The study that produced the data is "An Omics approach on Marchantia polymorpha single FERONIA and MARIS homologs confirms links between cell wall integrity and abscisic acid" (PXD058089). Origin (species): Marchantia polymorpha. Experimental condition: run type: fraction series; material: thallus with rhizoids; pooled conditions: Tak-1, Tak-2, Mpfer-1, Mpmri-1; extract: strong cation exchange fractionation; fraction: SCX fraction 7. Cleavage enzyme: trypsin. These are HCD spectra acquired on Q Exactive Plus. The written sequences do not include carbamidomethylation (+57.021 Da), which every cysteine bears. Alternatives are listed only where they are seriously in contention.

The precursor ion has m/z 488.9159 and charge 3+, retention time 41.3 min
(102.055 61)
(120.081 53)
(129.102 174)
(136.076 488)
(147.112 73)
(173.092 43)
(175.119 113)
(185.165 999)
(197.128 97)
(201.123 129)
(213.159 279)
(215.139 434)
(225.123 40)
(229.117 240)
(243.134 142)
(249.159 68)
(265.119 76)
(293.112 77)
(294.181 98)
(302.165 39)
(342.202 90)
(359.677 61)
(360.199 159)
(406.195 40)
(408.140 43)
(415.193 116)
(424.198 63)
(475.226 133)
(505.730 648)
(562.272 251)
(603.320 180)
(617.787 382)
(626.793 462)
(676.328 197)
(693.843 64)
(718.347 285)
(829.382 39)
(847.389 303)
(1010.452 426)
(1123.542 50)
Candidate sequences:
#1 LVEIYEDKDNAR | 0.99
Modified residues: none; Precursor error: +0.2 ppm; Matched intensity: 91%; Cleavages seen: 10 of 11; Residues the ladder does not order: N10-A11
Peak labels:
- y1, 175.119
- y3, 360.199
- y4, 475.226
- y5, 603.320
- y5++, 302.165
- y6, 718.347
- y6++, 359.677
- y7, 847.389
- y7++, 424.198
- y8, 1010.452
- y8++, 505.730
- y9, 1123.542
- y9++, 562.272
- y10++, 626.793
- y11++, 676.328
- b2, 213.159
- b3, 342.202
- y7-H2O, 829.382
- y7-H2O++, 415.193
- y10-H2O++, 617.787
- a2, 185.165
- internal VE-CO, 201.123
- internal EI-CO, 215.139
- internal EI-H2O, 225.123
- internal VE, 229.117
- internal EI, 243.134
- internal YE-CO, 265.119
- internal YE, 293.112
- internal EIY, 406.195
- internal YED, 408.140
- immonium E, 102.055
- immonium Y, 136.076